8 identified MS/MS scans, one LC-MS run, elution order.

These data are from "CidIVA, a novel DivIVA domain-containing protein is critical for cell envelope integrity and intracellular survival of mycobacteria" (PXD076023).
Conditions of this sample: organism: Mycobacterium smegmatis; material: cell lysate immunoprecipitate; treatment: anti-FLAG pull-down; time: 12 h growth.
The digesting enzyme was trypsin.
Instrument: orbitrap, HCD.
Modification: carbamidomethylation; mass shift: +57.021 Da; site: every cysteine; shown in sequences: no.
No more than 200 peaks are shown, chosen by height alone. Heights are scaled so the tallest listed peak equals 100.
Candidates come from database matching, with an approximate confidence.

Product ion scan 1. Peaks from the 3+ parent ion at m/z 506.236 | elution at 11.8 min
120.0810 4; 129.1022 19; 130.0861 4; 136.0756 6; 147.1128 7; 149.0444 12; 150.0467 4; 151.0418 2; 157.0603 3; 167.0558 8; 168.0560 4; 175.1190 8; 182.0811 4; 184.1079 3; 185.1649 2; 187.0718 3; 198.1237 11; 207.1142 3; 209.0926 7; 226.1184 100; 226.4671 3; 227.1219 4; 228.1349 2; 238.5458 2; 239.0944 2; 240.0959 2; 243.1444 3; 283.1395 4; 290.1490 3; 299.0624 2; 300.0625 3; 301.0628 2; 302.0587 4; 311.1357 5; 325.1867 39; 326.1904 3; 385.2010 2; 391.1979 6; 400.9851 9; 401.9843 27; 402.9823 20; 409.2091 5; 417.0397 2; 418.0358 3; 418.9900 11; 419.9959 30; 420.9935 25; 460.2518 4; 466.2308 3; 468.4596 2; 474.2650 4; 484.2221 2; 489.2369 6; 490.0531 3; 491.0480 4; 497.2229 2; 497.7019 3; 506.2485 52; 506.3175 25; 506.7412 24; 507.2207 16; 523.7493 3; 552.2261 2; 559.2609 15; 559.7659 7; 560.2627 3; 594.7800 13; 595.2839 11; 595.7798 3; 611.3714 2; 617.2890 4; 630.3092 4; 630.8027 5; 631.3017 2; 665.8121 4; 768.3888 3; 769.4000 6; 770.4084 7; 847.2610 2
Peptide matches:
1) EGAAAADRDADAIDR, probability 0.90
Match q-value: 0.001
Fragment matches: 175.1190 [y1]; 187.0718 [b2]; 290.1490 [y2]; 311.1357 [b4-H2O]; 466.2308 [y8++]; 474.2650 [y4]; 523.7493 [y9++]; 559.2609 [y10++]; 559.7659 [y10++ isotope]; 560.2627 [y10++ 2nd isotope]; 594.7800 [y11++]; 595.2839 [y11++ isotope]; 630.3092 [y12++]; 665.8121 [y13++]

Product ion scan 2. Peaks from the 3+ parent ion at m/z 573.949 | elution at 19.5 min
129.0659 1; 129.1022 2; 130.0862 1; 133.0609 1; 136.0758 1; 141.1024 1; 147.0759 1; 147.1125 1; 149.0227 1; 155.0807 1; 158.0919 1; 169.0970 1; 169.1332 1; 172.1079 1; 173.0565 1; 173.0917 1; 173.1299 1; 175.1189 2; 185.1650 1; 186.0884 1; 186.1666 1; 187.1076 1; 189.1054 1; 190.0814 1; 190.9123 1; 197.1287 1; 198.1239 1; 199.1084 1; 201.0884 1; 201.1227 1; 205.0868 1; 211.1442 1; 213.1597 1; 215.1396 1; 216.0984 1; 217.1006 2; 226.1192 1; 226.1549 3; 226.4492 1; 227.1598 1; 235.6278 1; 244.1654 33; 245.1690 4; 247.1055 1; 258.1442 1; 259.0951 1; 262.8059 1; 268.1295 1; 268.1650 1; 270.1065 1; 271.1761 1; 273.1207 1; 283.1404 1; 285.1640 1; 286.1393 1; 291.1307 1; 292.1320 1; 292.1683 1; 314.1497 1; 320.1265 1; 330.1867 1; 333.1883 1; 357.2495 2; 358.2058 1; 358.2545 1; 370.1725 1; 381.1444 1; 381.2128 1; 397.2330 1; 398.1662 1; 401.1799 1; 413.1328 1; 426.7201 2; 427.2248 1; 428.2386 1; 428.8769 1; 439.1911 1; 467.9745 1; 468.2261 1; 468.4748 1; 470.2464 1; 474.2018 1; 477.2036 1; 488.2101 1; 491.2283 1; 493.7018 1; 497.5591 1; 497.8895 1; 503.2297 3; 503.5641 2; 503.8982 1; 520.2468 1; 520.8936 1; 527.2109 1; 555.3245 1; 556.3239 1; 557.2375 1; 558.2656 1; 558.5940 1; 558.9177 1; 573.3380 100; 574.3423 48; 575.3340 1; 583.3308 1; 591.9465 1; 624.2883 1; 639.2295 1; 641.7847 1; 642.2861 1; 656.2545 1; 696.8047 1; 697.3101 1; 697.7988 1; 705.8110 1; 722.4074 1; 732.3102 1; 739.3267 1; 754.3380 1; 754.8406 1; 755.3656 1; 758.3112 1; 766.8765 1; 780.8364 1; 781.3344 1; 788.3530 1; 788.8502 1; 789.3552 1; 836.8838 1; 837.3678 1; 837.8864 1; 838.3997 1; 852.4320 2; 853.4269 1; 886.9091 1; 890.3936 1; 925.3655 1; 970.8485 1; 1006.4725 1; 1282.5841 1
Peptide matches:
1) VLPQGDEEPGDLHSAR, probability 0.99
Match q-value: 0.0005
Fragment matches: 158.0919 [y1-NH3]; 175.1189 [y1]; 185.1650 [a2]; 186.1666 [a2 isotope]; 213.1597 [b2]; 235.6278 [y4++]; 292.1683 [y5++]; 333.1883 [y3]; 426.7201 [y8++]; 427.2248 [y8++ isotope]; 470.2464 [y4]; 503.2297 [y14+++]; 503.5641 [y14+++ isotope]; 503.8982 [y14+++ 2nd isotope]; 583.3308 [y5]; 641.7847 [y12++]; 642.2861 [y12++ isotope]; 696.8047 [y13-H2O++]; 697.3101 [y13-NH3++]; 705.8110 [y13++]; 754.3380 [y14++]; 754.8406 [y14++ isotope]; 852.4320 [y8]

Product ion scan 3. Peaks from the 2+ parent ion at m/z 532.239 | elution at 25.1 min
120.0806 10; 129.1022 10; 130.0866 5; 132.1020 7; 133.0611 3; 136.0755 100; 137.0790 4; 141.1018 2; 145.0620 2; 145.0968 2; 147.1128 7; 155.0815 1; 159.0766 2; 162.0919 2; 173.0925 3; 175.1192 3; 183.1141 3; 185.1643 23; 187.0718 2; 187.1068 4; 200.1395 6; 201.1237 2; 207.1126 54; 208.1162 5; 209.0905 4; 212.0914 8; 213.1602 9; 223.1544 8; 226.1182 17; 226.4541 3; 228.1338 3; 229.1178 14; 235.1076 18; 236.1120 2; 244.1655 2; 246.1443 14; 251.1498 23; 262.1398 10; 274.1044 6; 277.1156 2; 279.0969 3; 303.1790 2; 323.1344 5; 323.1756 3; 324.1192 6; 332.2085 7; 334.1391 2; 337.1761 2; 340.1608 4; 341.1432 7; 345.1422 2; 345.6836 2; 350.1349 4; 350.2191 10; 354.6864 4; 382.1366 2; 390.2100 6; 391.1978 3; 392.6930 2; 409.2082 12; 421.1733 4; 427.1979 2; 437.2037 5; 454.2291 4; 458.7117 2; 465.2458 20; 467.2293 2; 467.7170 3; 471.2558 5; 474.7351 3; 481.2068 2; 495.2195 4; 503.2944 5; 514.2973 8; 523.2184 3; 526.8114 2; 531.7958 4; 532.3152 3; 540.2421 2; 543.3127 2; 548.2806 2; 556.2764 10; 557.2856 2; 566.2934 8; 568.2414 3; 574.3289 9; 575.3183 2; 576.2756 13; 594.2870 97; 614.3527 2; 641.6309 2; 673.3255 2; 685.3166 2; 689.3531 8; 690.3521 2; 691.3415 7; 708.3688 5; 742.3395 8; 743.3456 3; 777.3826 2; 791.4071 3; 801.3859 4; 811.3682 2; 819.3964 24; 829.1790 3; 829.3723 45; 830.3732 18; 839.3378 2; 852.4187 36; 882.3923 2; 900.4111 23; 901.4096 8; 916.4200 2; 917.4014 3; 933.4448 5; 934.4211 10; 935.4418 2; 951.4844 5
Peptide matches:
1) YASGEFFDK, probability 0.99
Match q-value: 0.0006
Fragment matches: 120.0806 [imm F]; 129.1022 [y1-H2O]; 130.0866 [y1-NH3]; 136.0755 [imm Y]; 137.0790 [imm Y isotope]; 147.1128 [y1]; 207.1126 [a2]; 208.1162 [a2 isotope]; 235.1076 [b2]; 236.1120 [b2 isotope]; 262.1398 [y2]; 274.1044 [internal SGE]; 334.1391 [internal GEF]; 345.1422 [internal ASGE]; 391.1978 [y3-H2O]; 409.2082 [y3]; 421.1733 [internal SGEF]; 481.2068 [internal GEFF]; 556.2764 [y4]; 685.3166 [y5]; 742.3395 [y6]; 743.3456 [y6 isotope]; 811.3682 [y7-H2O]; 829.3723 [y7]; 830.3732 [y7 isotope]; 882.3923 [y8-H2O]; 900.4111 [y8]; 901.4096 [y8 isotope]

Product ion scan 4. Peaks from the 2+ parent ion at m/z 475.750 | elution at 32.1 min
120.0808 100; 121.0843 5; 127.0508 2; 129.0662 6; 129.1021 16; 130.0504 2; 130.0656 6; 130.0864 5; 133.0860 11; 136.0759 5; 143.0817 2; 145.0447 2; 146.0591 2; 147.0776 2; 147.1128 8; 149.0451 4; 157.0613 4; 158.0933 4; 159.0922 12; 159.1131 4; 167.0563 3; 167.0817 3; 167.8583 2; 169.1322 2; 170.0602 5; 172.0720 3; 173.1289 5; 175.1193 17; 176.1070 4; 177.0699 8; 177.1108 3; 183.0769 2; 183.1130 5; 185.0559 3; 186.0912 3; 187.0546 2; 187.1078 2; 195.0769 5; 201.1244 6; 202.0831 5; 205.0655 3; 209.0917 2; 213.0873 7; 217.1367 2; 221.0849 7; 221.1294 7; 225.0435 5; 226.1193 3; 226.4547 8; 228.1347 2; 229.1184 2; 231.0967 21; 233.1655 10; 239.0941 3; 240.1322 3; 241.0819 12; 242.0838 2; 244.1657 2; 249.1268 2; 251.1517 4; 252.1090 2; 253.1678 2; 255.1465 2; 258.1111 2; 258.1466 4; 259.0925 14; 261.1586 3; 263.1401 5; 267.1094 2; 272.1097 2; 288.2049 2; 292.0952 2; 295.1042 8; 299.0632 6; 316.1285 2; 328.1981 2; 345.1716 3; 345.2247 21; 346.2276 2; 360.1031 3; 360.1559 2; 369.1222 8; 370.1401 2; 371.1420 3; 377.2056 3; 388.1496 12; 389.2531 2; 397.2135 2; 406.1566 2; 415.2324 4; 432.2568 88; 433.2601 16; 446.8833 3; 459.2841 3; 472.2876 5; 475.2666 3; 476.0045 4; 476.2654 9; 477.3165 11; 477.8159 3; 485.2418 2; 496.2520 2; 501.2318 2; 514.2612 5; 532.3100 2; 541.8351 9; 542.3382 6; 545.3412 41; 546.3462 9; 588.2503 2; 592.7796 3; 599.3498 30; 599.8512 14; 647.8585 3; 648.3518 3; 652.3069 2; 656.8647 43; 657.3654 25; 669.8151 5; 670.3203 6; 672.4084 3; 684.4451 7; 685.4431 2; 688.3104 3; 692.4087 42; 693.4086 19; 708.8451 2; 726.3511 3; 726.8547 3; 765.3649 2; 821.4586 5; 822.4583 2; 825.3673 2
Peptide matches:
1) EEFLSGLR, probability 0.99
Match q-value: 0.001
Fragment matches: 120.0808 [imm F]; 121.0843 [imm F isotope]; 158.0933 [y1-NH3]; 173.1289 [internal LS-CO]; 175.1193 [y1]; 183.1130 [internal LS-H2O]; 201.1244 [internal LS]; 231.0967 [a2]; 233.1655 [internal FL-CO]; 240.1322 [internal LSG-H2O]; 241.0819 [b2-H2O]; 242.0838 [b2-H2O isotope]; 258.1466 [internal LSG]; 259.0925 [b2]; 261.1586 [internal FL]; 288.2049 [y2]; 328.1981 [y3-NH3]; 345.2247 [y3]; 346.2276 [y3 isotope]; 388.1496 [b3-H2O]; 406.1566 [b3]; 415.2324 [y4-NH3]; 432.2568 [y4]; 433.2601 [y4 isotope]; 501.2318 [b4-H2O]; 545.3412 [y5]; 546.3462 [y5 isotope]; 692.4087 [y6]; 693.4086 [y6 isotope]; 821.4586 [y7]; 822.4583 [y7 isotope]

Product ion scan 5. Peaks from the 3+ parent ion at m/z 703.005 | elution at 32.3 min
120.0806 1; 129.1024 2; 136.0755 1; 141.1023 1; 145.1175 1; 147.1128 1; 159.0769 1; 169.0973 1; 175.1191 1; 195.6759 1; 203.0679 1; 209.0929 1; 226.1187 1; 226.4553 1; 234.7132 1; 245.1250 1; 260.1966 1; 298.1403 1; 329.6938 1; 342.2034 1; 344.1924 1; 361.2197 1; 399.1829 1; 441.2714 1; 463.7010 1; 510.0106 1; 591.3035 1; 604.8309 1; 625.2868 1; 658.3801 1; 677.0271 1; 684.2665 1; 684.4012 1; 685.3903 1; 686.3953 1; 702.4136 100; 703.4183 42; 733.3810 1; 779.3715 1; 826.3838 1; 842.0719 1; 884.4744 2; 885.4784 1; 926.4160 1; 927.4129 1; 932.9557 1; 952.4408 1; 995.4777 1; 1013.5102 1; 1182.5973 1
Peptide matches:
1) KAPYFDGM(+15.99)PAEPEPVSDIK, probability 0.90
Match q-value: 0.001
Fragment matches: 120.0806 [imm F]; 129.1024 [y1-H2O]; 136.0755 [imm Y]; 147.1128 [y1]; 260.1966 [y2]; 298.1403 [internal PAE]; 329.6938 [y6++]; 463.7010 [b8++]; 591.3035 [y11++]; 625.2868 [internal PEPVSD]; 658.3801 [y6]; 779.3715 [b7]; 884.4744 [y8]; 885.4784 [y8 isotope]; 926.4160 [b8]; 927.4129 [b8 isotope]; 1013.5102 [y9]

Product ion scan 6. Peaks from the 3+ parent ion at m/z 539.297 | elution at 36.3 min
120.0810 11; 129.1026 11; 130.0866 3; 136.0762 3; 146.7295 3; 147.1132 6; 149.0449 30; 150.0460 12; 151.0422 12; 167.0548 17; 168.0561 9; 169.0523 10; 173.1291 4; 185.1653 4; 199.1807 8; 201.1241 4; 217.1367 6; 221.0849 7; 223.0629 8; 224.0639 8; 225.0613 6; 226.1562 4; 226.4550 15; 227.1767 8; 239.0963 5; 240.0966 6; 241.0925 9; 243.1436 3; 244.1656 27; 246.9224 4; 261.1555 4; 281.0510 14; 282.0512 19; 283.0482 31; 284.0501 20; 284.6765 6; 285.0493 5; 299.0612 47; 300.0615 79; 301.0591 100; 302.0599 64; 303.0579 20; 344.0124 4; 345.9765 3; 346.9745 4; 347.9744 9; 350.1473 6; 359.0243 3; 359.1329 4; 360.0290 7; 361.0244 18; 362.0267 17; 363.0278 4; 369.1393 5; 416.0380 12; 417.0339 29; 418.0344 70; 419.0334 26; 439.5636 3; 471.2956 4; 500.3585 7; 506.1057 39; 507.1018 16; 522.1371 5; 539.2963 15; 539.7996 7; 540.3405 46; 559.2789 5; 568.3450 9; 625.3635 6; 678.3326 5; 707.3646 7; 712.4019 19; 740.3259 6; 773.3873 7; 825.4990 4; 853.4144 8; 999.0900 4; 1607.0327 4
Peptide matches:
1) GGTPDHILLSGPPGLGK, probability 0.90
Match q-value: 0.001
Fragment matches: 129.1026 [y1-H2O]; 130.0866 [y1-NH3]; 147.1132 [y1]; 284.6765 [y6++]; 471.2956 [y5]; 539.2963 [precursor+++]; 568.3450 [y6]; 625.3635 [y7]; 678.3326 [b7]; 712.4019 [y8]; 773.3873 [b8-H2O]; 825.4990 [y9]

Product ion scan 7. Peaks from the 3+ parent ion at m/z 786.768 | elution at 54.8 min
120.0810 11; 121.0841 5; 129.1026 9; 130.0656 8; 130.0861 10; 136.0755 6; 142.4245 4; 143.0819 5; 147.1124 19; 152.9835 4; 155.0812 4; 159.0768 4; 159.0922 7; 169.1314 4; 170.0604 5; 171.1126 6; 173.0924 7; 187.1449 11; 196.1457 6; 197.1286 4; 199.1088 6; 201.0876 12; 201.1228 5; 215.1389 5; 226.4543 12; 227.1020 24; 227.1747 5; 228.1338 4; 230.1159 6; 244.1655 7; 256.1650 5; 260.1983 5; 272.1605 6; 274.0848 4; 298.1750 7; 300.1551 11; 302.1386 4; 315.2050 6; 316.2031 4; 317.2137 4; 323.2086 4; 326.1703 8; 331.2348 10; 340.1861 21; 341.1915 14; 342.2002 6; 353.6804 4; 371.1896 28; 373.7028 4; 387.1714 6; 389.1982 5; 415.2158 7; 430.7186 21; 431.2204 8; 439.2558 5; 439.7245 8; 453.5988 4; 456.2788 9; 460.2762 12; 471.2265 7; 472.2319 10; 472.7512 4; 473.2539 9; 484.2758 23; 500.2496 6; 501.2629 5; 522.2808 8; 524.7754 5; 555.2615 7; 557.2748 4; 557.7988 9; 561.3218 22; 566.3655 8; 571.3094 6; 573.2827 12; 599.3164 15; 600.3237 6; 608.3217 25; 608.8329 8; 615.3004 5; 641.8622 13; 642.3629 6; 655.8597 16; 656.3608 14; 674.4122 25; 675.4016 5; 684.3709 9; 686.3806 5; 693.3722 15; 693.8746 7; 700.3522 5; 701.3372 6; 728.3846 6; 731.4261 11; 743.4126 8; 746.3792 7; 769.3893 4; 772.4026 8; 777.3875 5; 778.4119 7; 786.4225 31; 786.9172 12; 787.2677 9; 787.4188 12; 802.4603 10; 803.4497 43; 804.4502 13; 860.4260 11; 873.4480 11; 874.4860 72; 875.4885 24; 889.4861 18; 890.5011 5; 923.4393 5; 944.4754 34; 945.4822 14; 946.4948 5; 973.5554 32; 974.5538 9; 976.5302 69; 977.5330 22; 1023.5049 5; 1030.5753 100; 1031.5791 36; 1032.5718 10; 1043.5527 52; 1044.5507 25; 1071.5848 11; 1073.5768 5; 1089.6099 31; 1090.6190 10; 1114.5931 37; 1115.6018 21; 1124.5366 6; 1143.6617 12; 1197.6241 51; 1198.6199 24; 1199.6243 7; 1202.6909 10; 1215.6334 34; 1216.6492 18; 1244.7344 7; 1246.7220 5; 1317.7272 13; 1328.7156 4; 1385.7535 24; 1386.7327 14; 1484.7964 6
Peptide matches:
1) (-17.03)-QLLPAEHTAVATIGVAELTEAIK, probability 0.99
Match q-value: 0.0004
Fragment matches: 129.1026 [y1-H2O]; 130.0861 [y1-NH3]; 147.1124 [y1]; 155.0812 [internal TA-H2O]; 171.1126 [internal AV]; 173.0924 [internal TA]; 187.1449 [internal TI-CO]; 197.1286 [a2]; 201.0876 [internal AE]; 215.1389 [internal TI]; 227.1747 [internal LL]; 228.1338 [internal GVA]; 260.1983 [y2]; 272.1605 [y5-H2O++]; 300.1551 [internal VAE]; 331.2348 [y3]; 415.2158 [internal AELT]; 460.2762 [y4]; 472.7512 [b9++]; 522.2808 [b10++]; 557.7988 [b11++]; 561.3218 [y5]; 599.3164 [b12-H2O++]; 608.3217 [b12++]; 655.8597 [b13-H2O++]; 656.3608 [b13-H2O++ isotope]; 674.4122 [y6]; 684.3709 [b14-H2O++]; 693.3722 [b14++]; 693.8746 [b14++ isotope]; 772.4026 [b7]; 803.4497 [y7]; 804.4502 [y7 isotope]; 873.4480 [b8]; 874.4860 [y8]; 875.4885 [y8 isotope]; 944.4754 [b9]; 945.4822 [b9 isotope]; 973.5554 [y9]; 974.5538 [y9 isotope]; 1030.5753 [y10]; 1031.5791 [y10 isotope]; 1043.5527 [b10]; 1044.5507 [b10 isotope]; 1114.5931 [b11]; 1115.6018 [b11 isotope]; 1143.6617 [y11]; 1197.6241 [b12-H2O]; 1198.6199 [b12-H2O isotope]; 1199.6243 [b12-H2O 2nd isotope]; 1215.6334 [b12]; 1328.7156 [b13]; 1385.7535 [b14]; 1484.7964 [b15]
Likely co-fragmented peptide: AALDLISSAIEATGLK [z=2] - 143.0819 [b2]; 256.1650 [b3]; 371.1896 [b4]; 484.2758 [b5]; 731.4261 [y7]; 976.5302 [y10]; 1089.6099 [y11]; 1202.6909 [y12]; 1317.7272 [y13]

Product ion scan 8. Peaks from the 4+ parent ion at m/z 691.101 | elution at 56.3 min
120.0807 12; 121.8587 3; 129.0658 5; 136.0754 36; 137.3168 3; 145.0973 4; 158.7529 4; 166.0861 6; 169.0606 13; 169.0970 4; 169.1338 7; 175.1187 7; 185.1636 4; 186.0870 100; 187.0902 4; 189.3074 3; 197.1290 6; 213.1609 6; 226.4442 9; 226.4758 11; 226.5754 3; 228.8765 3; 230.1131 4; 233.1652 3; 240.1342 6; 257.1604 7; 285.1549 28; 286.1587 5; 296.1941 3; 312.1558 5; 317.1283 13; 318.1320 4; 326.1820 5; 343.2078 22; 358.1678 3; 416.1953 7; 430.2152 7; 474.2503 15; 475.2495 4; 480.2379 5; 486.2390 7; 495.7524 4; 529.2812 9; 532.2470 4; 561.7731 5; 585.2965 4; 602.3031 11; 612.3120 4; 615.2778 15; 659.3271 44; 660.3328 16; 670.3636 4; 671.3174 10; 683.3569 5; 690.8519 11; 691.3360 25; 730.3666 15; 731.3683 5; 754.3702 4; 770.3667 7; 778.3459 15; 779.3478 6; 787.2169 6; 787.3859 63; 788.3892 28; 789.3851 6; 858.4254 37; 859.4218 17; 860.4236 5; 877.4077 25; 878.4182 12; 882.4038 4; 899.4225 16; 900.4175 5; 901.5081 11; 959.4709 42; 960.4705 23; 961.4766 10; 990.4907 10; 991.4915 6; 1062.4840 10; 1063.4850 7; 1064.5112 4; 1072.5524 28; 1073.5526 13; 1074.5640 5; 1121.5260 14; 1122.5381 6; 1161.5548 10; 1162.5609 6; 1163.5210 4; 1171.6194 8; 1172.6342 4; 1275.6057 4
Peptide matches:
1) ANVPASMVEYVIMGQVLTAGAGQMPAR, probability 0.99
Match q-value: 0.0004
Fragment matches: 129.0658 [internal AG]; 136.0754 [imm Y]; 169.0606 [b2-NH3]; 169.0970 [internal PA]; 169.1338 [internal VP-CO]; 175.1187 [y1]; 185.1636 [internal VI-CO]; 186.0870 [b2]; 187.0902 [b2 isotope]; 197.1290 [internal VP]; 213.1609 [internal VI]; 230.1131 [internal TAG]; 257.1604 [a3]; 285.1549 [b3]; 286.1587 [b3 isotope]; 317.1283 [internal MGQ]; 318.1320 [internal MGQ isotope]; 326.1820 [y3-NH3]; 343.2078 [y3]; 416.1953 [internal MGQV]; 474.2503 [y4]; 475.2495 [y4 isotope]; 480.2379 [y10++]; 486.2390 [internal PASMV]; 602.3031 [y5]; 615.2778 [internal PASMVE]; 659.3271 [y6]; 660.3328 [y6 isotope]; 671.3174 [b7]; 730.3666 [y7]; 731.3683 [y7 isotope]; 770.3667 [y8-NH3]; 787.3859 [y8]; 788.3892 [y8 isotope]; 858.4254 [y9]; 859.4218 [y9 isotope]; 860.4236 [y9 2nd isotope]; 882.4038 [b9-NH3]; 899.4225 [b9]; 959.4709 [y10]; 960.4705 [y10 isotope]; 961.4766 [y10 2nd isotope]; 1062.4840 [b10]; 1063.4850 [b10 isotope]; 1072.5524 [y11]; 1073.5526 [y11 isotope]; 1074.5640 [y11 2nd isotope]; 1161.5548 [b11]; 1162.5609 [b11 isotope]; 1171.6194 [y12]